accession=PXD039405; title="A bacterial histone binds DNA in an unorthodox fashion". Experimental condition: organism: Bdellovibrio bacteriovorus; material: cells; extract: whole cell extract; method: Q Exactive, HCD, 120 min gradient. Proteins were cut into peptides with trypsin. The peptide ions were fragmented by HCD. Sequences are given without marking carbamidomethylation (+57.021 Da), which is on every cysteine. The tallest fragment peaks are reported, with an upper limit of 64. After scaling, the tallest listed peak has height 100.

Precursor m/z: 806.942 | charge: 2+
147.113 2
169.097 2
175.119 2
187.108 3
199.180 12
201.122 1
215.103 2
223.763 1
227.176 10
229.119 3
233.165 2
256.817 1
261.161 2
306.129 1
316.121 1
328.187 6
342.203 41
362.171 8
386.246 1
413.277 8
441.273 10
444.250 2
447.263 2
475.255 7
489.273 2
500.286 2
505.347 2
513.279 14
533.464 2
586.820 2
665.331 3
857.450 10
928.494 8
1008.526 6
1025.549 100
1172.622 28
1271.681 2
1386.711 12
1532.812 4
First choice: IIDVFPAGQQQQIR (confidence 99%)
Chemical formula: C72H117N21O21
Cleavages seen: 7 of 13
Measured neutral mass: 1611.869 Da
Annotation:
* 169.097 = int(PA)
* 175.119 = y1
* 187.108 = int(DV-CO)
* 199.180 = a2
* 201.122 = int(ID-CO)
* 215.103 = int(DV)
* 227.176 = b2
* 229.119 = int(ID)
* 328.187 = int(IDV)
* 342.203 = b3
* 362.171 = int(DVF)
* 413.277 = a4
* 441.273 = b4
* 475.255 = int(IDVF)
* 513.279 = y9 2+
* 586.820 = y10 2+
* 857.450 = y7
* 928.494 = y8
* 1008.526 = y9-NH3
* 1025.549 = y9
* 1172.622 = y10
* 1271.681 = y11
* 1386.711 = y12